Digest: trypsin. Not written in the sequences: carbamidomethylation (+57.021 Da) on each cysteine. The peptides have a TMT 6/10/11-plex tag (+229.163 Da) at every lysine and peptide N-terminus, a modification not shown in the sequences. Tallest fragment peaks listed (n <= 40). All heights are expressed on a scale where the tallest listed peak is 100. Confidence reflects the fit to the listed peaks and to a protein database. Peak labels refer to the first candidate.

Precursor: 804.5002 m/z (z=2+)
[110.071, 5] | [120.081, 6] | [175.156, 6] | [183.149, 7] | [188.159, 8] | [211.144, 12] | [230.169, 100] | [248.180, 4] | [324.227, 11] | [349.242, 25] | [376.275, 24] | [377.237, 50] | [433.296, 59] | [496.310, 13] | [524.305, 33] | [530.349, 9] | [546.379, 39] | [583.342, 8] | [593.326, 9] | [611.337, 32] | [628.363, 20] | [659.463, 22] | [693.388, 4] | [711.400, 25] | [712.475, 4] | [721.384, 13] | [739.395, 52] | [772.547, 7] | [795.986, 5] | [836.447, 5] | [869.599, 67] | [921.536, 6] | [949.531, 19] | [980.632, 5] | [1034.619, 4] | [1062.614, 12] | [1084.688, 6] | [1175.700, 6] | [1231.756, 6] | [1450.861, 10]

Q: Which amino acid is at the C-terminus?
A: The residue is lysine (K).

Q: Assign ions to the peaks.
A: 120.081 is immonium F; 183.149 is internal-PL-28; 211.144 is internal-PL; 230.169 is cleaved tag; 324.227 is internal-PLL; 349.242 is a(1); 376.275 is y(1); 377.237 is b(1); 433.296 is y(2); 496.310 is a(2); 524.305 is b(2); 546.379 is y(3); 583.342 is a(3); 593.326 is b(3)-18; 611.337 is b(3); 659.463 is y(4); 711.400 is a(4); 721.384 is b(4)-18; 739.395 is b(4); 772.547 is y(5); 795.986 is prec-17^2; 836.447 is b(5); 869.599 is y(6); 921.536 is a(6); 949.531 is b(6); 980.632 is y(7)-17; 1034.619 is a(7); 1062.614 is b(7); 1084.688 is y(8); 1175.700 is b(8); 1231.756 is y(9)

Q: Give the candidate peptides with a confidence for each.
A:
- FFSQPLLLGK (99%)

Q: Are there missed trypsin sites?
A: No, none.